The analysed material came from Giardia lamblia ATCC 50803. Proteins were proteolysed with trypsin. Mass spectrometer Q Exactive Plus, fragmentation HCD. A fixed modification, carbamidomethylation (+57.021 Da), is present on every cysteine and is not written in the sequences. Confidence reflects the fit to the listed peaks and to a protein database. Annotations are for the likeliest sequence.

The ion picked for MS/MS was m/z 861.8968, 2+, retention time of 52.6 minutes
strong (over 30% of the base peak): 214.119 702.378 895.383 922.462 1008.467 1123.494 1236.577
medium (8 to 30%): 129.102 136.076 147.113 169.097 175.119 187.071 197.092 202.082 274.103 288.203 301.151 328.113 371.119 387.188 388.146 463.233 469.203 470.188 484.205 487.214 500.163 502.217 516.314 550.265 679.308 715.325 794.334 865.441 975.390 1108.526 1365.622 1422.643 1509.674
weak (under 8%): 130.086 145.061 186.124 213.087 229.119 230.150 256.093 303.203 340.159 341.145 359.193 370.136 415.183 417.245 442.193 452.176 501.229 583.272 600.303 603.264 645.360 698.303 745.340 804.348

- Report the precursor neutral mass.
  It is 1721.779 Da, since (m/z − 1.00728) × 2 gives that value.

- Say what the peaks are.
  y1-H2O (129.102) | y1-NH3 (130.086) | internal SG (145.061) | y1 (147.113) | a2 (186.124) | internal GE (187.071) | b2-NH3 (197.092) | internal NS (202.082) | b2 (214.119) | internal ID (229.119) | internal SGE-H2O (256.093) | internal SGE (274.103) | b3 (301.151) | y3 (303.203) | b4-H2O (340.159) | b4-NH3 (341.145) | internal SGEI (387.188) | internal NSGE (388.146) | internal GEID (415.183) | y4 (463.233) | b5-H2O (469.203) | b5-NH3 (470.188) | b5 (487.214) | y5 (550.265) | b6-NH3 (583.272) | b6 (600.303) | y6 (679.308) | b7-NH3 (698.303) | b7 (715.325) | y7 (794.334) | y8 (895.383) | y9 (1008.467) | y10 (1123.494) | y11 (1236.577) | y12 (1365.622) | y13 (1422.643) | y14 (1509.674)

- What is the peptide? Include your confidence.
  VNSGEIDITDESCGVK
Match probability: 99%
Alternatives: none in contention
Probable second peptide in the scan: TKEEDAADDPDDGDGEGYGEVEIR (3+, m/z 861.36): y1 (175.119) | b2 (230.150) | y2 (288.203) | b3 (359.193) | y3 (417.245) | y4 (516.314) | b5 (603.264) | y5 (645.360) | y6 (702.378) | b7 (745.340) | y7 (865.441) | y8 (922.462) | b9 (975.390) | y10 (1108.526)